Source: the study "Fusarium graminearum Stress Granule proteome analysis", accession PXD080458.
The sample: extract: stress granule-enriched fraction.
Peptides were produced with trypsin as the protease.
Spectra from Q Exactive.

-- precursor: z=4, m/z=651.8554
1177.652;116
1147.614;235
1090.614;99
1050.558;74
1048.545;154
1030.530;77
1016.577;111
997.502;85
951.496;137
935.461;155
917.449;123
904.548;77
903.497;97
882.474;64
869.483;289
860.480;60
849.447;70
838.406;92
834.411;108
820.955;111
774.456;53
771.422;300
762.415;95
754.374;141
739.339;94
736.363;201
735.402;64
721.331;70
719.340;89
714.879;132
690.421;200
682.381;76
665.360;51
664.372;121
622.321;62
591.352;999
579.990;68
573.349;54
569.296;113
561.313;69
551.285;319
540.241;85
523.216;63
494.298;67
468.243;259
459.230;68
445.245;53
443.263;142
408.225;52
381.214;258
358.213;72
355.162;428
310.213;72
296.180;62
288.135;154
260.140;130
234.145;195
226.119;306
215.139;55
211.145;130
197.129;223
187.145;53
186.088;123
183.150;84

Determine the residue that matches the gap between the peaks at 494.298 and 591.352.
The residue mass of proline (P) is 97.053, which matches the gap of 97.054.

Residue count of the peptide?
25 residues.

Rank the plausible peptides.
ANPQELTIPVIGGHSGETIVPLFSK
Reliability: secure

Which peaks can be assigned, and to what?
y5 at 591.352, internal PQE at 355.162, internal PQ at 226.119, y15++ at 771.422, y17++ at 869.483, internal PQEL at 468.243, y3 at 381.214, internal PV at 197.129, b7-H2O at 736.363, y6 at 690.421, y2 at 234.145, b7 at 754.374, y14++ at 714.879, internal IP at 211.145, b2 at 186.088, y11 at 1177.652, internal PQELT at 569.296, y9-NH3 at 1016.577, y16++ at 820.955, y10 at 1090.614, y15-H2O++ at 762.415, b5 at 540.241, internal IP-CO at 183.150, y8 at 904.548, internal PQELTI at 682.381, internal PLF at 358.213, internal IPV at 310.213, b8-H2O at 849.447, internal PVIGGH at 561.313, y17+++ at 579.990, y4 at 494.298, b5-NH3 at 523.216, y5++ at 296.180, y17-H2O++ at 860.480, internal LT at 215.139, internal LT-CO at 187.145, internal PLFS at 445.245

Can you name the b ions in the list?
b2, b5 and b7.

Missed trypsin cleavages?
None present.

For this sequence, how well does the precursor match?
The calculated m/z is 651.8563, so the error is -1.3 ppm.

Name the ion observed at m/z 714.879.
Ion: y14++. m/z: 714.879. Corresponds to the last 14 residues (GGHSGETIVPLFSK), charge 2+.